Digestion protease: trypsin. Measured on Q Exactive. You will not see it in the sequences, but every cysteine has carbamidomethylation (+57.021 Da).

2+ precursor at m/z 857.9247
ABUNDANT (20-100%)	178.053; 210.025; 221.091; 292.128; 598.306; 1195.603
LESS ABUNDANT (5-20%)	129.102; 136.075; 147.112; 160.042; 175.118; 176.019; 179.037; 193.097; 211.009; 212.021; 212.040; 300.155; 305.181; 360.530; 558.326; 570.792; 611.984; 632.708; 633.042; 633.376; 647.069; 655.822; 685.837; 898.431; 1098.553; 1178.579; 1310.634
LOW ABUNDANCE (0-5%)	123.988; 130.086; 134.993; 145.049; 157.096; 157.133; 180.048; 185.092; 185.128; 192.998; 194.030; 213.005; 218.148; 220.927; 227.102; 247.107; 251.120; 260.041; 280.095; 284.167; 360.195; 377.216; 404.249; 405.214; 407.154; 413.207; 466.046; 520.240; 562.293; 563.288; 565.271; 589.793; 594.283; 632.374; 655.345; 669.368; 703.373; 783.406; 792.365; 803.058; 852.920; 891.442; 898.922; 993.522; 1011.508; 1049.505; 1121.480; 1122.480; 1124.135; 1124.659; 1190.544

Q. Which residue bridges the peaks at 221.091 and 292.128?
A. A gap of 71.037 fits alanine (A), residue mass 71.037.

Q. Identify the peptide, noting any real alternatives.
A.
1) GYALDPSLDNHQVSAK, high

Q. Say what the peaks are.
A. 147.112 y1, 218.148 y2, 305.181 y3, 404.249 y4, 669.368 y6, 783.406 y7, 898.431 y8, 1011.508 y9, 1098.553 y10, 1195.603 y11, 598.306 y11++, 1310.634 y12, 655.822 y12++, 221.091 b2, 292.128 b3, 405.214 b4, 520.240 b5, 129.102 y1-H2O, 130.086 y1-NH3, 993.522 y9-H2O, 1178.579 y11-NH3, 589.793 y11-NH3++, 193.097 a2, 377.216 a4, 300.155 int(ALD), 136.075 immonium Y

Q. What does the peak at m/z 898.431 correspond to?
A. The ion y8 accounts for m/z 898.431: the last 8 residues (DNHQVSAK), charge 1+.

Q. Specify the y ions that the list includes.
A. y1, y2, y3, y4, y6, y7, y8, y9, y10, y11 and y12.

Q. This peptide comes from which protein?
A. Pre-mRNA-processing factor 17 (CDC40, O60508, Homo sapiens), residues 136 to 151 (other genes whose proteins hold it: 1).

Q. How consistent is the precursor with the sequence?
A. The mass error is +1.5 ppm, as the calculated m/z is 857.9234.